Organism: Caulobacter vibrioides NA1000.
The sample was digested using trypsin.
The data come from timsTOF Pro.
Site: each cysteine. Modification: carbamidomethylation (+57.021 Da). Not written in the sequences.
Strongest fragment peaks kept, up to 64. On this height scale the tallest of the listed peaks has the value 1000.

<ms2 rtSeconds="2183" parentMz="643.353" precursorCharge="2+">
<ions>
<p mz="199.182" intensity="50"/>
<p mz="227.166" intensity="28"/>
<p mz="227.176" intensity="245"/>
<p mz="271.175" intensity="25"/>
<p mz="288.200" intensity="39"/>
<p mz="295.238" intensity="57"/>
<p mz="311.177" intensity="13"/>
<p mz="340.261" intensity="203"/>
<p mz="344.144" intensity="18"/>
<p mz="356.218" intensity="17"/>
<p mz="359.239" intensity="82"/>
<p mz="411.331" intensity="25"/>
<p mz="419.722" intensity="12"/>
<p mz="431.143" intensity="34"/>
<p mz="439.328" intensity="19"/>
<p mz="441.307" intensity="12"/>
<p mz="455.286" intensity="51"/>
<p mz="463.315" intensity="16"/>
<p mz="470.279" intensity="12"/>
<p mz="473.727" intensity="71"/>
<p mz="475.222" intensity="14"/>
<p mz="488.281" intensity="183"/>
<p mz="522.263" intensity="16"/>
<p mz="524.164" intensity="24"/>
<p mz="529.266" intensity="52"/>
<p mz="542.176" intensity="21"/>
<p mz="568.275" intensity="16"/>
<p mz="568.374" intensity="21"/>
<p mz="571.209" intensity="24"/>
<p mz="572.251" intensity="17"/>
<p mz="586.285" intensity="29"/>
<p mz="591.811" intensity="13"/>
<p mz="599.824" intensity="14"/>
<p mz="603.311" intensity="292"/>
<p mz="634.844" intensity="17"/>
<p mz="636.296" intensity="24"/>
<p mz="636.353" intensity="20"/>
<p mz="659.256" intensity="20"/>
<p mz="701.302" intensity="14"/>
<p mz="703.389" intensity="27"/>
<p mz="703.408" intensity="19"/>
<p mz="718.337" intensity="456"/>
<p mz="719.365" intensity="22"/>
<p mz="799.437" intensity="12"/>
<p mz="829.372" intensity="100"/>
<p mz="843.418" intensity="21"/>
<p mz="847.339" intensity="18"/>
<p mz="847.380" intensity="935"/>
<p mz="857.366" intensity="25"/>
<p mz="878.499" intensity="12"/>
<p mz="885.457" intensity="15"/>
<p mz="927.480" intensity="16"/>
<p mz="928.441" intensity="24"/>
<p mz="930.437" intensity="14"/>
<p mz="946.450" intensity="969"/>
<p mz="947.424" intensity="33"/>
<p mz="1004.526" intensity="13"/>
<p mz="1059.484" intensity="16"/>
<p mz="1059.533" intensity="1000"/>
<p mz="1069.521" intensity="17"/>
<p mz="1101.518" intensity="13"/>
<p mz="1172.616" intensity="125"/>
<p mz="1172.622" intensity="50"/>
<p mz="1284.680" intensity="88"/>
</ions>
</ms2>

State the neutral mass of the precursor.
1284.691 Da; that is (m/z − 1.00728) times 2.

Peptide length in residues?
11 residues in total.

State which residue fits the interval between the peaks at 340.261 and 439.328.
The peaks are 99.067 apart, matching valine (V) with residue mass 99.068.

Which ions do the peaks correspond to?
288.200	y2
359.239	y3
488.281	y4
603.311	y5
718.337	y6
847.380	y7
946.450	y8
473.727	y8^2
1059.533	y9
1172.616	y10
227.176	b2
340.261	b3
439.328	b4
568.374	b5
271.175	y2-NH3
586.285	y5-NH3
829.372	y7-H2O
928.441	y8-H2O
199.182	a2
411.331	a4
634.844	precursor-NH3^2
344.144	int VED
431.143	int DDEA
455.286	int LLVE

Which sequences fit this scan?
ILLVEDDEAIR
Posterior probability: 0.99

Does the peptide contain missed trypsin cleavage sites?
No, none.